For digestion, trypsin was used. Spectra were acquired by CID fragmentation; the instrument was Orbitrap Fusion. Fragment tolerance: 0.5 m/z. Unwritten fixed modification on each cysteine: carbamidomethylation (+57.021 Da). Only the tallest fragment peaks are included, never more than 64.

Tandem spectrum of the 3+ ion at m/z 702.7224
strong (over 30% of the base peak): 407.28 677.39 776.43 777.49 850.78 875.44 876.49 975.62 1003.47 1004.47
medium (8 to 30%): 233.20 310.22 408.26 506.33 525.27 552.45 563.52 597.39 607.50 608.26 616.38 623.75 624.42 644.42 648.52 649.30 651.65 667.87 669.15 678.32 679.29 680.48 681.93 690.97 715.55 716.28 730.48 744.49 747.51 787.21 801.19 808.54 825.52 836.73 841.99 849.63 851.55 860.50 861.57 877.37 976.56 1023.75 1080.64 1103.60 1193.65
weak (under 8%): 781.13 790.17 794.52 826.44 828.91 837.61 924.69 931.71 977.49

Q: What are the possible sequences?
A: {"RFEEDVVQKDIQLVPYK": "99%"}

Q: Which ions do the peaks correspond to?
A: 310.22 = y2, 407.28 = y3, 506.33 = y4, 747.51 = y6, 860.50 = y7, 1103.60 = y9, 552.45 = y9^2, 616.38 = y10^2, 715.55 = y12^2, 677.39 = b5, 776.43 = b6, 875.44 = b7, 1003.47 = b8, 623.75 = b10^2, 680.48 = b11^2, 744.49 = b12^2, 801.19 = b13^2, 850.78 = b14^2, 730.48 = y6-NH3, 607.50 = y10-H2O^2, 975.62 = y8 or y16^2, 408.26 = y3 iso1, 678.32 = b5 iso1, 876.49 = b7 iso1